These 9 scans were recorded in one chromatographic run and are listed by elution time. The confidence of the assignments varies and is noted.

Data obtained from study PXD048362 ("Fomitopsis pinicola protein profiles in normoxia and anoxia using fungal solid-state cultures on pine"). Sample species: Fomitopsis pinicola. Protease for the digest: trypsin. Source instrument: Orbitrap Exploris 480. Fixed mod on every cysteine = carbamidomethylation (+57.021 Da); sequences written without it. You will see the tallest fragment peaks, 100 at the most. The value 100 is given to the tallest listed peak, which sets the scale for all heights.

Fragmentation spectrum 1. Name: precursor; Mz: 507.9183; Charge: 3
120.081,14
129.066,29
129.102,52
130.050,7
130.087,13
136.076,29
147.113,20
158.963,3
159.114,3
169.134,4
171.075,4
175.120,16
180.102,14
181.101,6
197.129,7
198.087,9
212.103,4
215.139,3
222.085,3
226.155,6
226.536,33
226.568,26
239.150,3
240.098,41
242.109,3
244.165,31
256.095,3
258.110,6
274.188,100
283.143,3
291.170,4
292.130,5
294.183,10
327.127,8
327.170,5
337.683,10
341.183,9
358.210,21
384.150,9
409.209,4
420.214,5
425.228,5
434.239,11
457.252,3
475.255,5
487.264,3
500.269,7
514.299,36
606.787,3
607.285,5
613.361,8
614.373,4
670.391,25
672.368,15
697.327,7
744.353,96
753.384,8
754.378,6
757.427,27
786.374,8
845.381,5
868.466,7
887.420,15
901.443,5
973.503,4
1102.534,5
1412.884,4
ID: KYQEKDCLYFK
Conf.: 90%
Other candidates: n/a
Protein: D-lactate dehydrogenase (cytochrome) (FOMPIDRAFT_129619, S8FJL4)
Ion assignments:
Imm-F: 120.081
y1-H2O: 129.102
y1-NH3: 130.087
Imm-Y: 136.076
y1: 147.113
y2: 294.183
y3: 457.252
y9-H2O(2+): 606.787
y9-NH3(2+): 607.285
y10(2+): 697.327
y6: 845.381
y8: 1102.534

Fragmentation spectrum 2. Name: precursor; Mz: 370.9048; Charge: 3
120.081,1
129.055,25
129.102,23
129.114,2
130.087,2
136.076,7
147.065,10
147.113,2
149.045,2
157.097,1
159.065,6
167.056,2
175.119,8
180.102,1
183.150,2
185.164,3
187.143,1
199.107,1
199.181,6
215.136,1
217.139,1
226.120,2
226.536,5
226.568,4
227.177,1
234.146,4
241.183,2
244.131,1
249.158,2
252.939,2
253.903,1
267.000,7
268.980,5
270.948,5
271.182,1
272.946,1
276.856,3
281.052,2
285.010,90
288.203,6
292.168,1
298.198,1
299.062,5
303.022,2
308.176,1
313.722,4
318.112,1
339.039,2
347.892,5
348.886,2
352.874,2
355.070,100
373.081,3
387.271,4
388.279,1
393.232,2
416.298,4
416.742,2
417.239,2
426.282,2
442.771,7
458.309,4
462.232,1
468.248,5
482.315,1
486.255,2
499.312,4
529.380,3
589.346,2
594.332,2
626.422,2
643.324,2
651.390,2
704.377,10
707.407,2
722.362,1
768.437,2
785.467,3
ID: LLVGRLPQSK
Conf.: 80%
Other candidates: n/a
Ion assignments:
y1-H2O: 129.102
Imm-R: 129.114
y1-NH3: 130.087
y1: 147.113
a2: 199.181
b2: 227.177
y2: 234.146
y7(2+): 393.232
y8(2+): 442.771
y9(2+): 499.312
y7-NH3: 768.437
y7: 785.467
Probably mixed in: IYKDMAVIR (3+), giving y1 175.119, y2 288.203, y3 387.271, y4 458.309, y5 589.346, y6 704.377

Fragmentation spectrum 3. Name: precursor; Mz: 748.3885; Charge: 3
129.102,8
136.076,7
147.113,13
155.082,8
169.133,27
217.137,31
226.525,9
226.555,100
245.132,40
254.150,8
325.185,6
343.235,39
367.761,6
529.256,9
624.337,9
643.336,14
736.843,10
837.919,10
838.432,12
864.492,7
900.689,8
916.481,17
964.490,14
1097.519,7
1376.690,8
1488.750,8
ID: LMAPGVADIEGSTHGHDVIPVK
Conf.: 90%
Other candidates: n/a
Protein: Transketolase-like pyrimidine-binding domain-containing protein (FOMPIDRAFT_1155393, S8G5V1)
Ion assignments:
y1-H2O: 129.102
y1: 147.113
a2: 217.137
b2: 245.132
internal PGV: 254.150
internal APGV: 325.185
y3: 343.235
y19(3+): 643.336
y16(2+): 837.919
y8: 864.492
y19(2+): 964.490

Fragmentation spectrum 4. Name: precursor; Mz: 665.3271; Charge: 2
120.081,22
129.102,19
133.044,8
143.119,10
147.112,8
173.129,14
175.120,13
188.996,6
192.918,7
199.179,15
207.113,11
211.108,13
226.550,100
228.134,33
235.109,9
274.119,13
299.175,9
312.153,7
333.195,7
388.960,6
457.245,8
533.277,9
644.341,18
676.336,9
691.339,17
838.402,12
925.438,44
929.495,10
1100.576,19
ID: none found

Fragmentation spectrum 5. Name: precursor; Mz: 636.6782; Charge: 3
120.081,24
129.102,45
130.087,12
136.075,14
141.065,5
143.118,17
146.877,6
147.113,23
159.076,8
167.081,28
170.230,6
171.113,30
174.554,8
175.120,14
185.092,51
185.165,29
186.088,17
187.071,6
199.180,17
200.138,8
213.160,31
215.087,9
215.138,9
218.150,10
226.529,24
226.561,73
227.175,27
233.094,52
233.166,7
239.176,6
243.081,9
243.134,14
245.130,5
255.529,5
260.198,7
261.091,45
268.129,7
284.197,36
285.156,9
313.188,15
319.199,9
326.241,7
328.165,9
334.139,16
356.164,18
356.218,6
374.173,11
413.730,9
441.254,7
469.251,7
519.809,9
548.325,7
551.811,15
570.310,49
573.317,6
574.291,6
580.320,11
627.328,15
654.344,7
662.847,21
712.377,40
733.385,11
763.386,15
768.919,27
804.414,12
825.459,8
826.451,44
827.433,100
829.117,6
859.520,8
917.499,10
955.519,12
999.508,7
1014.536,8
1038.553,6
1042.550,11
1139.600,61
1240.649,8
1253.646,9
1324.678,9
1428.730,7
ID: no confident match
A peptide near this m/z would explain some peaks: EMIIVANPSKPFTYTAK (3+), giving y1 147.113, y2 218.150, b2 261.091, y3 319.199, b3 374.173, y7 827.433, y8 955.519, y9 1042.550, y11 1253.646

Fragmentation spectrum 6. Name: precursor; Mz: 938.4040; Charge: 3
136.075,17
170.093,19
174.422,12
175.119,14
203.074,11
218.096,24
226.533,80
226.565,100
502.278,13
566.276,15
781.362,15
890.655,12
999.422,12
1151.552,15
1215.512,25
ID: NMQNDGVNDKATFYTDSMQSPFM(ox)R
Conf.: 60%
Other candidates: n/a
Ion assignments:
Imm-Y: 136.075
y1: 175.119
a2: 218.096
y4-CH4SO: 502.278
y4: 566.276
y6: 781.362
y8: 999.422
y10: 1215.512

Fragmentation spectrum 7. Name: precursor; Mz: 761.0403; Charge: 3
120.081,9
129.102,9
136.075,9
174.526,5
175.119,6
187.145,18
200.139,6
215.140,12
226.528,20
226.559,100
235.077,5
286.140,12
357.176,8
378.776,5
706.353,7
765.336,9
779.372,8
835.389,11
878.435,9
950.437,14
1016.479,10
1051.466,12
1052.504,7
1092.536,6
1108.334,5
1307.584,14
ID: unidentified

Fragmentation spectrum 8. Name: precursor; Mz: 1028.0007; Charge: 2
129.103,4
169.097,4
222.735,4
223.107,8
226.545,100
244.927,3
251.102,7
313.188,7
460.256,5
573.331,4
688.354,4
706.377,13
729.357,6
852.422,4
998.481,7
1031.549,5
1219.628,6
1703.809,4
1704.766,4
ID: none found

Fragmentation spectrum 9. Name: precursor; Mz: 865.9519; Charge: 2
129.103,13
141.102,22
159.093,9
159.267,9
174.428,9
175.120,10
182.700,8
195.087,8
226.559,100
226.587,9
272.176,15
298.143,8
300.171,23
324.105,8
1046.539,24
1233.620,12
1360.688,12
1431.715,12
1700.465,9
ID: IWAQSVEELAESLGAK
Conf.: 60%
Other candidates: n/a
Ion assignments:
y1-H2O: 129.103
Imm-W: 159.093
a2: 272.176
b2: 300.171
y10: 1046.539
y13: 1360.688
y14: 1431.715